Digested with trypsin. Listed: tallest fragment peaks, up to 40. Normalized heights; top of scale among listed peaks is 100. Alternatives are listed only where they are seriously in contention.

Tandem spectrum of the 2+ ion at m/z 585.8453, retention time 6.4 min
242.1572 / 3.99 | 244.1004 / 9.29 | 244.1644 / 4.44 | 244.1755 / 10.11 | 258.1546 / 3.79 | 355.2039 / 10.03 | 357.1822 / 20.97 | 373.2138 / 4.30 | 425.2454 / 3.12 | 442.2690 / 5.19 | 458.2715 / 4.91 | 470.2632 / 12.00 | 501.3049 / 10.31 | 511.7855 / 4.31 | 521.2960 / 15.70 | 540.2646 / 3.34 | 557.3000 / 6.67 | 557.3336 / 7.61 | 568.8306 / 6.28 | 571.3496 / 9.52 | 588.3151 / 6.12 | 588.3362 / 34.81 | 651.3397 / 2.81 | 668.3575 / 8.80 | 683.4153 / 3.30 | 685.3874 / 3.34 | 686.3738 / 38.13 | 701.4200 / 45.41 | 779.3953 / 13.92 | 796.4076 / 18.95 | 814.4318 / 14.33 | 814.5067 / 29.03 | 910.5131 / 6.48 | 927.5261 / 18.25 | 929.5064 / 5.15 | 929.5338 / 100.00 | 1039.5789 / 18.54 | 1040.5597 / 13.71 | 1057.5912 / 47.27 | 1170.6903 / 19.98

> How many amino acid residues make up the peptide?
10 residues long.

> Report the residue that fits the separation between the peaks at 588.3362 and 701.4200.
The match is leucine or isoleucine (L/I): gap 113.0838, residue mass 113.0841.

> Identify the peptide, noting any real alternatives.
IQDILSKEPK
Confidence in the match: very strong

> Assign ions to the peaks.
[(244.16, "y2"), (355.20, "y3-H2O"), (357.18, "b3"), (373.21, "y3"), (442.27, "a4"), (470.26, "b4"), (501.30, "y4"), (588.34, "y5"), (683.42, "y6-H2O"), (701.42, "y6"), (814.51, "y7"), (927.53, "b8"), (929.53, "y8"), (1039.58, "y9-H2O"), (1040.56, "y9-NH3"), (1057.59, "y9")]

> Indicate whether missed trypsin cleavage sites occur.
The number of missed sites is 1: after K7.

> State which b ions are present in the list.
b3, b4 and b8.

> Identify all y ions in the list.
y2, y3, y4, y5, y6, y7, y8 and y9.

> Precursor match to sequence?
From the calculated m/z, 585.8401, an error of +8.9 ppm follows.